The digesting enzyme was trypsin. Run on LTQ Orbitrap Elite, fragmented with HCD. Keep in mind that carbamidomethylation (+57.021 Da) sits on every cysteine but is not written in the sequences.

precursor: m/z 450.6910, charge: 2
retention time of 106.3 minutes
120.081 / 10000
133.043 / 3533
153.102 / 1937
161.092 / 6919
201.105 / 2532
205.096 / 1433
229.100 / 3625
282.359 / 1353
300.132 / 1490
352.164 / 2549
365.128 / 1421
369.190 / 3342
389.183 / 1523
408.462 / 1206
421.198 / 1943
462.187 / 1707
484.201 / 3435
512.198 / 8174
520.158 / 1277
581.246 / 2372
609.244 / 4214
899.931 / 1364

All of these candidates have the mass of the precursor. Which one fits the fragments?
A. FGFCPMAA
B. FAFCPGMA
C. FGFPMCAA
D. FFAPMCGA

Result: A, FGFCPMAA.

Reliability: 95%
Peak annotations: 161.092 = y2, 389.183 = y4, 205.096 = b2, 352.164 = b3, 512.198 = b4, 609.244 = b5, 484.201 = a4, 201.105 = PM-CO internal, 229.100 = PM internal, 365.128 = GFC internal, 120.081 = imm F, 133.043 = imm C(cam)